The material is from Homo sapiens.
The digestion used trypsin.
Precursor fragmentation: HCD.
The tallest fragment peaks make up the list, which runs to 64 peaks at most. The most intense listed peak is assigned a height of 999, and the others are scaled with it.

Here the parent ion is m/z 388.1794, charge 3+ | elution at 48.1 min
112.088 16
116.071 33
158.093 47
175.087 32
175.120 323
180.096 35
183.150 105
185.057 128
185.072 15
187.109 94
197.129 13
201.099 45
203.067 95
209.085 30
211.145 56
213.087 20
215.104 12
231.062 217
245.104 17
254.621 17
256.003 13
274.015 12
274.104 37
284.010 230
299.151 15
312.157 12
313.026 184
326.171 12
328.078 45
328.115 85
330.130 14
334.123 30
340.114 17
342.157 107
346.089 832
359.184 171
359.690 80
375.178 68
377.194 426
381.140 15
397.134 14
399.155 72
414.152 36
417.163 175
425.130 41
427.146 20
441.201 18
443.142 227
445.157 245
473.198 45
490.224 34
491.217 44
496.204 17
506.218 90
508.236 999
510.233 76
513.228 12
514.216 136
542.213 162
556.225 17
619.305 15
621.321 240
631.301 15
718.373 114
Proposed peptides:
1. DDDVPLMW[Oxidation]R (0.65)
2. DDDVPLM[Oxidation]WR (0.35)
The doubt is over which residue is modified.
Fragment ions (best match):
m/z 508.236: y3
m/z 346.089: b3
m/z 377.194: y2
m/z 175.120: y1
m/z 445.157: b4
m/z 621.321: y4
m/z 231.062: b2
m/z 417.163: a4
m/z 359.184: y2-H2O
m/z 542.213: b5
m/z 514.216: a5
m/z 718.373: y5
m/z 183.150: PL-CO internal
m/z 203.067: a2
m/z 187.109: DV-CO internal
m/z 359.690: y5 2+
m/z 211.145: PL internal
m/z 158.093: y1-NH3
m/z 328.078: b3-H2O
m/z 490.224: y3-H2O
m/z 334.123: MW[Oxidation] internal
m/z 427.146: b4-H2O
m/z 254.621: y3 2+
m/z 112.088: imm. R-NH3
m/z 330.130: DDV internal
m/z 197.129: VP internal
m/z 215.104: DV internal
m/z 312.157: DVP internal